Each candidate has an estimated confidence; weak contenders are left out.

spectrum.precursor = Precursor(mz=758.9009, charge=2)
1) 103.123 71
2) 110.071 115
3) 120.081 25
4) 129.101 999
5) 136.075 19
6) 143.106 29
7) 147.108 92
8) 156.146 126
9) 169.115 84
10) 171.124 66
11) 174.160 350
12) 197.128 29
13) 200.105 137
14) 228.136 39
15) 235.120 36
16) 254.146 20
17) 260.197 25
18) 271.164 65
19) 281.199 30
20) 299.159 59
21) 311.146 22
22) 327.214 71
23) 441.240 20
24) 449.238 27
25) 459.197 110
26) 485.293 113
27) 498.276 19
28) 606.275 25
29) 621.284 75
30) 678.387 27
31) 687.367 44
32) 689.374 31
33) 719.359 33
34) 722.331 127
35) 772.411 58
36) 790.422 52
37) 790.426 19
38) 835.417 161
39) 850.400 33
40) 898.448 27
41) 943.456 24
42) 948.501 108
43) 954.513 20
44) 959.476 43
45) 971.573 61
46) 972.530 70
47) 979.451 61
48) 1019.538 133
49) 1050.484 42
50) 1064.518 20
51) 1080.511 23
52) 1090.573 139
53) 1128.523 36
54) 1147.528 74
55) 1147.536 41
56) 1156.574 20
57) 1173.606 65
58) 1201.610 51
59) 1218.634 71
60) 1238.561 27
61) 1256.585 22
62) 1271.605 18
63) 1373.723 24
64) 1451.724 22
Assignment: GAAVQAAILTGDQSSK - 99%
Mods: none; Formula: C63H109N19O24; Bond coverage: 9 of 15; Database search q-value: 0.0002; Precursor neutral mass: 1515.787 Da; Residues whose order the peaks leave open: G1-A3, G11-D12, Q13-K16
Fragment annotation: y(1)-H2O+ 129.101; y(8)+ 835.417; y(11)+ 1090.573; b(3)+ 200.105; y(10)+ 1019.538; y(7)+ 722.331; y(9)+ 948.501; y(6)+ 621.284; y(12)+ 1218.634; y(12)-NH3+ 1201.610; y(4)+ 449.238

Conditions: The peptides come from proteins digested with trypsin.